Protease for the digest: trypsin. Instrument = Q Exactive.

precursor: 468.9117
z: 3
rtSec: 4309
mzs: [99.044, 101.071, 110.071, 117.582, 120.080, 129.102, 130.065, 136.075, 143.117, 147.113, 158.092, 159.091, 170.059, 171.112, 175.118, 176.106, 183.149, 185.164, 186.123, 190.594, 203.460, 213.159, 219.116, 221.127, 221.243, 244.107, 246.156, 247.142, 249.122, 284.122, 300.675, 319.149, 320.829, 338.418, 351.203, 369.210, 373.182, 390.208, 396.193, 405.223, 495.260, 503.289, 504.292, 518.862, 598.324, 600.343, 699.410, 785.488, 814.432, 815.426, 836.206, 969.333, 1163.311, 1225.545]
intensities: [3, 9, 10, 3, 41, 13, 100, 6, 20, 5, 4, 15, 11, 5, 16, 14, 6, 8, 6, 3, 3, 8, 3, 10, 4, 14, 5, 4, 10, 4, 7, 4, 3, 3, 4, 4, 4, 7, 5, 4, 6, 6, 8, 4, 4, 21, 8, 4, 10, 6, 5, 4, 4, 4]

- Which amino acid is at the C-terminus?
  Arginine, i.e. R.

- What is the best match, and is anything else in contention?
  FTGWVDVPLSQR (confidence 99%)

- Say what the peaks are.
  101.071	imm Q
120.080	imm F
158.092	y1-NH3
159.091	imm W
175.118	y1
221.127	a2
249.122	b2
300.675	y5++
373.182	y3-NH3
390.208	y3
503.289	y4
600.343	y5
699.410	y6
814.432	y7